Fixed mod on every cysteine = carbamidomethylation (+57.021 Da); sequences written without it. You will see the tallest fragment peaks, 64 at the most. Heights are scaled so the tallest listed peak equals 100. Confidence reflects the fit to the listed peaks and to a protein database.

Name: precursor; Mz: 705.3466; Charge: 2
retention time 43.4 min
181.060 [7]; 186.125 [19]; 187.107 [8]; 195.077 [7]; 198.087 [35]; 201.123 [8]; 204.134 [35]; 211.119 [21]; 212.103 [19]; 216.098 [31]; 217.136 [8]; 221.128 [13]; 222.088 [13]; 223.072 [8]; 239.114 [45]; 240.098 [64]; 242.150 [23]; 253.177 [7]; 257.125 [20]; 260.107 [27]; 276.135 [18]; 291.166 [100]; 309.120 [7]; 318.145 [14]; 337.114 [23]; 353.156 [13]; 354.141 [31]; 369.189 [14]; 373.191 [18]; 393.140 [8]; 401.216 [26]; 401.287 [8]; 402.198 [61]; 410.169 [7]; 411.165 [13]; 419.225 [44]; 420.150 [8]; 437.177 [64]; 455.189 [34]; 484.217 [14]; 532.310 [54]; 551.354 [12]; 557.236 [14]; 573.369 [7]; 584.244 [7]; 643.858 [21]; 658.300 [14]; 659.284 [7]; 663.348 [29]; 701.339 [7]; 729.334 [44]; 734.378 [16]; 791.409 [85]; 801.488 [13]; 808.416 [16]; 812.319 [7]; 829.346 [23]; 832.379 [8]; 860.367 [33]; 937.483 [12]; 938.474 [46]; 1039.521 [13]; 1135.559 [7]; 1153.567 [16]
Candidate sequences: {"QQNTFGAMLQSGK": "confident, 99%"}
Formula: C59H96N18O20S
Calculated mass: 1408.6769 Da
Mass error: +1.2 ppm
Backbone bonds with an ion: 10 of 12
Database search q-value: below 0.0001
Protein match: CCR4-NOT transcription complex subunit 10 (LMXM_36_6100, E9AU45)
Organism: Leishmania mexicana
Precursor neutral mass: 1408.679 Da
Order not shown by the fragments: G12-K13
Fragment annotation: 291.166 [y3], 791.409 [y8], 240.098 [b2-NH3], 402.198 [y4-NH3], 532.310 [y5], 938.474 [y9], 239.114 [b2-H2O], 419.225 [y4], 729.334 [b7-H2O], 198.087 [int. NT-H2O], 204.134 [y2], 455.189 [b4-NH3], 860.367 [b8-H2O], 216.098 [int. NT], 354.141 [b3-NH3], 663.348 [y6], 260.107 [int. GAM], 401.216 [y4-H2O], 242.150 [int. LQ], 257.125 [b2], 186.125 [y2-H2O], 373.191 [int. MLQ], 276.135 [int. FGA], 734.378 [y7], 1153.567 [y11], 658.300 [b6-H2O], 1039.521 [y10], 353.156 [b3-H2O], 187.107 [y2-NH3], 1135.559 [y11-H2O], 659.284 [b6-NH3]

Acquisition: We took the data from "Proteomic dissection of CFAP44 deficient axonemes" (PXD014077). Species sampled: Leishmania mexicana MHOM/GT/2001/U1103. Experimental condition: strain: MHOM/GT/2001/U1103 Cas9 T7; material: flagellar skeletons (axonemes) of promastigotes; genotype: parental (Cas9 T7); extract: detergent- and salt-insoluble flagellar skeleton fraction. Digest: trypsin. MS instrument: Q Exactive | fragmentation: HCD.